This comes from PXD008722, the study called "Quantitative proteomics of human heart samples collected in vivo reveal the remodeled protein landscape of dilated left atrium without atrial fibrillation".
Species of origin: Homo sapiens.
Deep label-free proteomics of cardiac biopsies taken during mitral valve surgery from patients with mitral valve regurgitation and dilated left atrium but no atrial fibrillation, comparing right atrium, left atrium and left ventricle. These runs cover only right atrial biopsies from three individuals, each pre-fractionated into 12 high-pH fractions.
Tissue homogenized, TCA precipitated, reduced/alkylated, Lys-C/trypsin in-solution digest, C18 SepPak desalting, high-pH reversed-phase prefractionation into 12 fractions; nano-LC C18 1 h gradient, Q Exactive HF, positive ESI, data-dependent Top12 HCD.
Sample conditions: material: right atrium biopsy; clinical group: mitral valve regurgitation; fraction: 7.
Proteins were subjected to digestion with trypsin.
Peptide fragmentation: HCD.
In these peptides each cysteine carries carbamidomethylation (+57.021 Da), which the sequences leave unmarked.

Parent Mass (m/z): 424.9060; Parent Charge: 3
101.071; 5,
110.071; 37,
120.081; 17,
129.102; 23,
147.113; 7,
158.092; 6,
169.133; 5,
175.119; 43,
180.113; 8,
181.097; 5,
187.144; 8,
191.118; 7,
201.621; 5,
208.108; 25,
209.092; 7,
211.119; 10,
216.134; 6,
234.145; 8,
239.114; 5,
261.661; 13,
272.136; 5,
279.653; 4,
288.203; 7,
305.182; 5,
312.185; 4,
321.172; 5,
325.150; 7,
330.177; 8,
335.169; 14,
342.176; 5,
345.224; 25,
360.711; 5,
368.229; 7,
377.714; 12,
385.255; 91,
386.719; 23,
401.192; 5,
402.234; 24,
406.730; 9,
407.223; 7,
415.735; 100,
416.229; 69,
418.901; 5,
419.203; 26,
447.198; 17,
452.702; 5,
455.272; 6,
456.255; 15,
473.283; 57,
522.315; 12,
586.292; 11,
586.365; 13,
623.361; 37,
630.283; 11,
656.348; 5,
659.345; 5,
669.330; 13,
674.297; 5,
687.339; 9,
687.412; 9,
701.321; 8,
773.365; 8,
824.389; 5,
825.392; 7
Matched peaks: y1 +R at 175.119 | y2 +L at 288.203 | y3 +G at 345.224 | y4 +Q at 473.283 | y5 +I at 586.365 | y6 +T at 687.412 | b2 +RD at 272.136 | b5 +KGE at 586.292 | b6 +T at 687.339 | y1-NH3 at 158.092 | y4-H2O at 455.272 | y4-NH3 at 456.255 | b6-H2O at 669.330 | b6-H2O 2+ at 335.169 | a6 at 659.345 | precursor-H2O 3+ at 418.901 | immonium Q at 101.071
Shortlist: {"RDKGETIQGLR": "99%"}
Modified residues: none
Formula: C52H93N19O18
Theoretical neutral mass: 1271.6946 Da
Mass error: +1.2 ppm
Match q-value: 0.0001
Protein match: Translation initiation factor eIF2B subunit alpha (EIF2B1, Q14232)
Species: Homo sapiens
Order not fixed by the main ion series: R1-D2, K3-E5